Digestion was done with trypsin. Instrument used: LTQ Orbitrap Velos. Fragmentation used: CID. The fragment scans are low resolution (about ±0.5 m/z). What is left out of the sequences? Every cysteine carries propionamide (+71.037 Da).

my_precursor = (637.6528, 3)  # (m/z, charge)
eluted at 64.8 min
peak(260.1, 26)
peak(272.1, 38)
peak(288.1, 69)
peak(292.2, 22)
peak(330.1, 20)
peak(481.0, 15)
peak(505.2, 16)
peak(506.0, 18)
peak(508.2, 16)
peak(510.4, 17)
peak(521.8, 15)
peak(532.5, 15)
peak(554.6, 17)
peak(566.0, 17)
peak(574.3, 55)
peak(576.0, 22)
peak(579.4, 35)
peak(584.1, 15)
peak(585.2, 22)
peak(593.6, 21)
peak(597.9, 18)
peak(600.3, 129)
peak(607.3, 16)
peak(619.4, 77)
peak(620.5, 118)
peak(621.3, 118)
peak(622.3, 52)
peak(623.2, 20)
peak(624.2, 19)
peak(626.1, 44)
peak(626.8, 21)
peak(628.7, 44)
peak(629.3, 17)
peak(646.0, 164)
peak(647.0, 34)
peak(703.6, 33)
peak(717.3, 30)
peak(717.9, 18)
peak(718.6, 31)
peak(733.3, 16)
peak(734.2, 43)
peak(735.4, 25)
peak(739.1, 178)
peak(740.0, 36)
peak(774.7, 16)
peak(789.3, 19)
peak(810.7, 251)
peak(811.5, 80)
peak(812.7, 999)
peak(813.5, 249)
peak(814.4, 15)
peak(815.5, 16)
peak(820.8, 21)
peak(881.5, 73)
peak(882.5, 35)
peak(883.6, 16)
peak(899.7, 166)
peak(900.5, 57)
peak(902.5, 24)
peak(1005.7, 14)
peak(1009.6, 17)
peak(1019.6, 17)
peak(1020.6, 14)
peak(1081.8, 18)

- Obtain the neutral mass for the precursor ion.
  A neutral mass of 1909.937 Da follows from (m/z − 1.00728) × 3.

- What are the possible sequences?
  ICFADPALKFDFAEPR
Chance of being right: 99%

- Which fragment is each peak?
  y2 272.1
y5 619.4
y6 734.2
y7 881.5
y11²⁺ 646.0
y12²⁺ 703.6
y13²⁺ 739.1
y14²⁺ 812.7
y15²⁺ 899.7
y15³⁺ 600.3
b2 288.1
b5 621.3
b8 902.5
y6-NH3 717.3
a2 260.1
b5 iso1 622.3
y7 iso1 882.5

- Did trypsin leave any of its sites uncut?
  Missed after K9; count 1.

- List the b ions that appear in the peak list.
  b2, b5 and b8.

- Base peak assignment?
  The peak at m/z 812.7 is the ion y14²⁺, which here means the last 14 residues (FADPALKFDFAEPR), charge 2+.